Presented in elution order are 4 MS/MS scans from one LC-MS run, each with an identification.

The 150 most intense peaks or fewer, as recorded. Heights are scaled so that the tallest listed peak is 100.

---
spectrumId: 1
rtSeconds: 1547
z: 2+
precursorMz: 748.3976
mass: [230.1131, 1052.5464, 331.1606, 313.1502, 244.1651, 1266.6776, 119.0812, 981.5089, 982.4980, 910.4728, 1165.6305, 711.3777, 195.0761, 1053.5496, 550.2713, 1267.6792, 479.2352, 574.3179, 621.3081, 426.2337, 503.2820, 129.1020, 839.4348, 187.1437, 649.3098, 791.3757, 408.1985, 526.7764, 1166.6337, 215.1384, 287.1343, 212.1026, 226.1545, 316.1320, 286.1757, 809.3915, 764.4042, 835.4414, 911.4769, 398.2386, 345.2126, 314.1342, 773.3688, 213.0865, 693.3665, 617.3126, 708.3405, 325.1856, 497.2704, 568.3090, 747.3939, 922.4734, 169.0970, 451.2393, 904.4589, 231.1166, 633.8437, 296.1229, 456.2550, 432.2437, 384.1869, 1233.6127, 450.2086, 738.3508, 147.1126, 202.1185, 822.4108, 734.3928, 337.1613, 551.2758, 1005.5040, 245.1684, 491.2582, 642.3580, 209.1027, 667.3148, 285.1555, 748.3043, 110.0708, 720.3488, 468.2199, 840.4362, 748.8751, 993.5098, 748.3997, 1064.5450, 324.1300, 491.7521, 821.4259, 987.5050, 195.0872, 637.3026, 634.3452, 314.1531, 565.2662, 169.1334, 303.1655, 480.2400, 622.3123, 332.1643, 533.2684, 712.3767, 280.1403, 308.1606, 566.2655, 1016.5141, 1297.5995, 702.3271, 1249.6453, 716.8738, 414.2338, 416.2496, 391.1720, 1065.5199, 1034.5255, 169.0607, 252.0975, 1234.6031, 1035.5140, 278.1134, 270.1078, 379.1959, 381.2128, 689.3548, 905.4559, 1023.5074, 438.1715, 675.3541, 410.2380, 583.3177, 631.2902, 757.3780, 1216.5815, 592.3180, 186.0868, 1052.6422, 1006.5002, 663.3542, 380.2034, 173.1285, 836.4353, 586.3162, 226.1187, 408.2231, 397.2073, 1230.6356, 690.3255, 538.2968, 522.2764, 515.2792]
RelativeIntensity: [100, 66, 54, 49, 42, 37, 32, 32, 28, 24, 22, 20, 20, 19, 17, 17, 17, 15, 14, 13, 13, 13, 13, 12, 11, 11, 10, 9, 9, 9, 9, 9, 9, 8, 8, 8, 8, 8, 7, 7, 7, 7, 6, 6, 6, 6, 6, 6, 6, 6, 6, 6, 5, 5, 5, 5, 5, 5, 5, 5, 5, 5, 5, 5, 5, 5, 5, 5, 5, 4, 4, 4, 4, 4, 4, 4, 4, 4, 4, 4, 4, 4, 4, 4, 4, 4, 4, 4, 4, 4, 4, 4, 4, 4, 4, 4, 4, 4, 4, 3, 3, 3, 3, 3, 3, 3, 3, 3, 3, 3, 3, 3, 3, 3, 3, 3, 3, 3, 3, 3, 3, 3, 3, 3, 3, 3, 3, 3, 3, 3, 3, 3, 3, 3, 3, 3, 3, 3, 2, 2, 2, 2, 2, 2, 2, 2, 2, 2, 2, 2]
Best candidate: TQTIAAAQHAASTPK
Conf.: confident
Peak labels:
230.11  b2
1052.55  y11
331.16  b3
313.15  b3-H2O
244.17  y2
1266.68  y13
981.51  y10
910.47  y9
1165.63  y12
711.38  y7
1053.55  y11 iso1
1267.68  y13 iso1
574.32  y6
426.23  b4-H2O
503.28  y5
129.10  y1-H2O
839.43  y8
187.14  internal TI-CO
408.20  internal AAQH
526.78  y11 2+
1166.63  y12 iso1
215.14  internal TI
212.10  b2-H2O
226.15  y2-H2O
286.18  internal TIA
911.48  y9 iso1
345.21  y3
314.13  b3-NH3
213.09  b2-NH3
693.37  y7-H2O
497.27  b5-H2O
568.31  b6-H2O
922.47  b9
904.46  b9-H2O
231.12  b2 iso1
633.84  y13 2+
432.24  y4
147.11  y1
202.12  a2
822.41  y8-NH3
337.16  internal AQH
245.17  y2 iso1
491.26  y10 2+
209.10  internal HA
110.07  imm(H)
840.44  y8 iso1
993.51  b10
748.40  parent 2+
1064.55  b11
821.43  y8-H2O
634.35  y13 2+ iso1
314.15  b3-H2O iso1
303.17  a3
332.16  b3 iso1
712.38  y7 iso1
280.14  internal HAA
1249.65  y13-NH3
414.23  y4-H2O
1035.51  y11-NH3
689.35  y14-NH3 2+
905.46  b9-H2O iso1
583.32  y12 2+
586.32  b6
515.28  b5

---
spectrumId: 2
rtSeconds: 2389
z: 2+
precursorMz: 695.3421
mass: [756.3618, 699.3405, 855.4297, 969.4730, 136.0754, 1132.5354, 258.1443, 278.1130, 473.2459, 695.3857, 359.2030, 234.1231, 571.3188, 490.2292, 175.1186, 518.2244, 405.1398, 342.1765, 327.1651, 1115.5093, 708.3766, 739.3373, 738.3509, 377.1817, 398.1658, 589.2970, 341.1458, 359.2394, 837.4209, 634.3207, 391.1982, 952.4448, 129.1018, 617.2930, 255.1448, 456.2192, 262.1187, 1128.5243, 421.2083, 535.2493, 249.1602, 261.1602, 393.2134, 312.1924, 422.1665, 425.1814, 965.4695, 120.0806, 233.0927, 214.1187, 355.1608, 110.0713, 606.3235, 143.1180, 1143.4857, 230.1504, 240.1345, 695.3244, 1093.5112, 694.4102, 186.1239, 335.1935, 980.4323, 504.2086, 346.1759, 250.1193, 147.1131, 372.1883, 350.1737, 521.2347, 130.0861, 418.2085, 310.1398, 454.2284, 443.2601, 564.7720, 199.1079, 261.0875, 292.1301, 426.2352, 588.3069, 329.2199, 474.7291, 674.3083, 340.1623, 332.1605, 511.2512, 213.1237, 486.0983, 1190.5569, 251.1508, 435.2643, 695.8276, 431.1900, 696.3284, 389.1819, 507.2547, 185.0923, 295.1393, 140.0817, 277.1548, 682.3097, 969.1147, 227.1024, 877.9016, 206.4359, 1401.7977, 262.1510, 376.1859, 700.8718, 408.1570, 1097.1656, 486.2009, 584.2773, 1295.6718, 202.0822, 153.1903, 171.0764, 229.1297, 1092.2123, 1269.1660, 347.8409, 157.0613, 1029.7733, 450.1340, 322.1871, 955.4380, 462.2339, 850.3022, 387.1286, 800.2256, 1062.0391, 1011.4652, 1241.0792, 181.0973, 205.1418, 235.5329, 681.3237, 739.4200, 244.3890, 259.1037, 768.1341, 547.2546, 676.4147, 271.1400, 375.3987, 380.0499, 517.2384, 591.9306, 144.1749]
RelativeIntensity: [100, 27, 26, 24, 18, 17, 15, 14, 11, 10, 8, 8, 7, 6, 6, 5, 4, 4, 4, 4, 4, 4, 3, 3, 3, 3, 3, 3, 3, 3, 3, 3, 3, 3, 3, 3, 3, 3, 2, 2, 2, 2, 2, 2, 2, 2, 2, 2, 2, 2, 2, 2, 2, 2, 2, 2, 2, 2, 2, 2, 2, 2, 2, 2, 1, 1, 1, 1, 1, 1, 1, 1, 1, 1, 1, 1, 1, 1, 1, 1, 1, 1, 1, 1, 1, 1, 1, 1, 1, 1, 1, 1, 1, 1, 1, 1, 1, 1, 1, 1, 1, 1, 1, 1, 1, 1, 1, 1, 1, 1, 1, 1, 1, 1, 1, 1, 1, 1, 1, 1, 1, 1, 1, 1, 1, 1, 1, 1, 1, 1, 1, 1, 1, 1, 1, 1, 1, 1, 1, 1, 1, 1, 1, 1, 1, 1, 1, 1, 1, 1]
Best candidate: SGIYNVGPENPSR
Conf.: confident
Peak labels:
756.36  y7
699.34  y6
855.43  y8
969.47  y9
136.08  imm(Y)
1132.54  y10
258.14  b3
278.11  internal YN
473.25  y4
359.20  y3
175.12  y1
518.22  b5-NH3
342.18  y3-NH3
1115.51  y10-NH3
739.34  y7-NH3
738.35  y7-H2O
377.18  internal YNV
398.17  internal GPEN
341.15  internal PEN
837.42  y8-H2O
634.32  b6
391.20  internal IYN
952.44  y9-NH3
617.29  b6-NH3
456.22  y4-NH3
1128.52  b11
421.21  b4
535.25  b5
249.16  internal IY-CO
393.21  a4
214.12  internal NV
606.32  a6
230.15  a3
240.13  b3-H2O
186.12  internal NV-CO
250.12  internal YN-CO
350.17  y6 2+
199.11  internal PE-CO
674.31  b7-NH3
507.25  a5
185.09  internal PS
277.15  internal IY
682.31  y6-NH3
227.10  internal PE
262.15  y2
584.28  y5-H2O
681.32  y6-H2O
271.14  internal NVG
517.24  b5-H2O

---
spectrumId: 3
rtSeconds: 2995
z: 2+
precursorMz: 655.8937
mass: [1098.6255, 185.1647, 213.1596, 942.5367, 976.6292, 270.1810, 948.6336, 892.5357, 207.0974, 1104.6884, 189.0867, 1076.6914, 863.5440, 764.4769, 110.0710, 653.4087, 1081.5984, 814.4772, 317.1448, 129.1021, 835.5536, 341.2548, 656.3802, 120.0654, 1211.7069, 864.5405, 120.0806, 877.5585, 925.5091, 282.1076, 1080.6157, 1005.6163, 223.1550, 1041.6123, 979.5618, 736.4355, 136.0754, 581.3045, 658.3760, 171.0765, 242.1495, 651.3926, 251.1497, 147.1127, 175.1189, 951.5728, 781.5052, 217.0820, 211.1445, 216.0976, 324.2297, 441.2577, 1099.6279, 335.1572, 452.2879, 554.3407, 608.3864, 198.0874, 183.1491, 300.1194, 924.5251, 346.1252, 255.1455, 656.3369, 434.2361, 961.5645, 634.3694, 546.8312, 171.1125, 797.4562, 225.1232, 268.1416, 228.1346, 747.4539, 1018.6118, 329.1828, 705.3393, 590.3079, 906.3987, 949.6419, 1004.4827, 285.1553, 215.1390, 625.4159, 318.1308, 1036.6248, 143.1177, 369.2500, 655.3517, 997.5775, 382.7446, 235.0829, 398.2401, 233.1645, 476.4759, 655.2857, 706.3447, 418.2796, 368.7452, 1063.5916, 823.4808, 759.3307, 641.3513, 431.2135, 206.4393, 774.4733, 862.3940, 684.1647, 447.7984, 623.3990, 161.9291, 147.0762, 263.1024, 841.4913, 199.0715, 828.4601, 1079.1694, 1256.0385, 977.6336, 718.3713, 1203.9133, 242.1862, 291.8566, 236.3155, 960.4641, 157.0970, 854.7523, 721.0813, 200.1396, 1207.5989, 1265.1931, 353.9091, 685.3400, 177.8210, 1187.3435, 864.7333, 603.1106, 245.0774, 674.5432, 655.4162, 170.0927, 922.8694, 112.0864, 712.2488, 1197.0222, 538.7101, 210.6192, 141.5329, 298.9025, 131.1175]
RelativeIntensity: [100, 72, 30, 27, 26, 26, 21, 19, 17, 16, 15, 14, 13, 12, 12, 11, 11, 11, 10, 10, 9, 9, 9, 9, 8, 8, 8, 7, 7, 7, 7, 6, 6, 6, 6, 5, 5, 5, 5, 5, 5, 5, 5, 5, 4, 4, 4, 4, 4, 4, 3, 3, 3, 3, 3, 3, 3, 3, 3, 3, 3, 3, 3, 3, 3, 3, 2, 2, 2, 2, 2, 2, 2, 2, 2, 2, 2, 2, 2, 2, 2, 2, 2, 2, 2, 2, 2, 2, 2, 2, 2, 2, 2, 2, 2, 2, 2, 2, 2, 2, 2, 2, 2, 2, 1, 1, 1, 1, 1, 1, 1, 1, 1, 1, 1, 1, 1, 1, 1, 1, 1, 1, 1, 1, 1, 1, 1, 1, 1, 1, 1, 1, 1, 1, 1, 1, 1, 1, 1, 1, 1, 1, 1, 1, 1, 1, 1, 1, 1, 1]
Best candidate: VLGVQRPLLQST
Conf.: confident
Peak labels:
1098.63  y10
185.16  a2
213.16  b2
942.54  y8
976.63  b9
270.18  b3
948.63  a9
207.10  y2
1104.69  b10
189.09  y2-H2O
1076.69  a10
863.54  b8
653.41  b6
1081.60  y10-NH3
814.48  y7
317.14  y3-H2O
129.10  internal GV-CO
835.55  a8
341.25  a4
120.07  y1
1211.71  y11
864.54  b8 iso1
925.51  y8-NH3
1080.62  y10-H2O
1041.61  y9
658.38  y6
242.15  internal LQ
211.14  internal PL
216.10  internal QS
324.23  internal PLL
441.26  internal GVQR
1099.63  y10 iso1
335.16  y3
452.29  internal PLLQ
198.09  internal QS-H2O
183.15  internal PL-CO
924.53  y8-H2O
171.11  internal LG
797.46  y7-NH3
228.13  internal VQ
329.18  internal LQS
949.64  a9 iso1
285.16  internal GVQ
625.42  a6
318.13  y3-NH3
143.12  internal LG-CO
369.25  b4
398.24  internal LGVQ
641.35  y6-NH3
431.21  y4-NH3
977.63  b9 iso1
242.19  a3
157.10  internal GV
200.14  internal VQ-CO
112.09  imm(R-NH3)

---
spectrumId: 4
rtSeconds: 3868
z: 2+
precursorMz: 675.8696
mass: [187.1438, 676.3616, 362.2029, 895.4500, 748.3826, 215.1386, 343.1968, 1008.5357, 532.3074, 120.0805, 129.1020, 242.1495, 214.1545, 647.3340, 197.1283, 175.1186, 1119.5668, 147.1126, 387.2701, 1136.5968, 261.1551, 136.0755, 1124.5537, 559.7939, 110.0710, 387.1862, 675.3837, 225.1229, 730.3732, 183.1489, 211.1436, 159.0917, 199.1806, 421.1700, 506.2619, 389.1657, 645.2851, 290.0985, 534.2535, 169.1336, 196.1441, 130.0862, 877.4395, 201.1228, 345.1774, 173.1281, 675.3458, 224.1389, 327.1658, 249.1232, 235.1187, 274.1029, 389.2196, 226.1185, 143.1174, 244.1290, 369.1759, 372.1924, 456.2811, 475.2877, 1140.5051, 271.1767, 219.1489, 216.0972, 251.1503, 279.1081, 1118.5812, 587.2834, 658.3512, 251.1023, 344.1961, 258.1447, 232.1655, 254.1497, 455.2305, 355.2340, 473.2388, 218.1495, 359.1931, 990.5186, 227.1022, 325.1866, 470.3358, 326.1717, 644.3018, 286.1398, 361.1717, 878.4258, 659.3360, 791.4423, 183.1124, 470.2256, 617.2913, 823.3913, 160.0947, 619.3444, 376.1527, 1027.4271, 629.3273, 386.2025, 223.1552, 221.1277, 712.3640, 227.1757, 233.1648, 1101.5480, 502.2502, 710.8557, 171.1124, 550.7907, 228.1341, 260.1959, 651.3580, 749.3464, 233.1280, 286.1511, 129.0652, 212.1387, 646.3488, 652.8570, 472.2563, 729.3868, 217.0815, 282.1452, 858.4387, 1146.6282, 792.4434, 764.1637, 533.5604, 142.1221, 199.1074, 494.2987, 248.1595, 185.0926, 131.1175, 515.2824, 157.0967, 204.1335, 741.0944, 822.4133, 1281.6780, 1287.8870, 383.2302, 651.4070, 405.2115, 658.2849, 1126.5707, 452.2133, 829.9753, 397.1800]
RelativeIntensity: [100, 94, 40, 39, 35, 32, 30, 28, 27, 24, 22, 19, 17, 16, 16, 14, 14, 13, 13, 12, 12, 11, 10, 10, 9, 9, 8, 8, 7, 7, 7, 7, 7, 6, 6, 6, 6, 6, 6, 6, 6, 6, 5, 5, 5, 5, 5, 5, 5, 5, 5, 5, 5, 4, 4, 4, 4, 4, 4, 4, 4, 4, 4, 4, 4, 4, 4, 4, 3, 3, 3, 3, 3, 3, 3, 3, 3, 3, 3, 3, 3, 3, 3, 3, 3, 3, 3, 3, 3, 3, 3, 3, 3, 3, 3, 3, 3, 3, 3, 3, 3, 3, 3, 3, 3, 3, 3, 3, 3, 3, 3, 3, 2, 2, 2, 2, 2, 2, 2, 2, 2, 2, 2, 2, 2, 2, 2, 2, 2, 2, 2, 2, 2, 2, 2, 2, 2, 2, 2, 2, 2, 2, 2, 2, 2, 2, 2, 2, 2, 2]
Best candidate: TLQLFTDGITNK
Conf.: confident
Peak labels:
187.14  a2
362.20  y3
895.45  y8
748.38  y7
215.14  b2
343.20  b3
1008.54  y9
532.31  y5
120.08  imm(F)
129.10  y1-H2O
242.15  internal LQ
214.15  internal LQ-CO
647.33  y6
197.13  b2-H2O
1119.57  y10-NH3
147.11  y1
1136.60  y10
261.16  y2
559.79  y10-H2O 2+
387.19  internal TDGI
730.37  y7-H2O
421.17  internal FTDG
130.09  y1-NH3
877.44  y8-H2O
345.18  y3-NH3
249.12  internal FT
274.10  internal TDG
389.22  internal QLF
143.12  internal GI-CO
244.13  y2-NH3
456.28  b4
475.29  y4
216.10  internal TN
1118.58  y10-H2O
355.23  internal LQL
990.52  y9-H2O
325.19  b3-H2O
326.17  b3-NH3
286.14  internal DGI
878.43  y8-NH3
629.33  y6-H2O
386.20  internal GITN
221.13  internal FT-CO
171.11  internal GI
217.08  internal TD
858.44  b8-H2O
515.28  y5-NH3

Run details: Source organism: Homo sapiens. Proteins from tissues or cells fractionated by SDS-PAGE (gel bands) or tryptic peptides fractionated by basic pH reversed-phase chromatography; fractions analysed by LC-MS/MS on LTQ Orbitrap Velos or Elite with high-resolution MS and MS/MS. Recorded for this sample: clinical group: histologically normal; time: adult; material: B cells; extract: basic reversed-phase peptide fractionation; method: basic reversed-phase fractionation, LTQ Orbitrap Elite; fraction: 22. The experiment used HCD for fragmentation.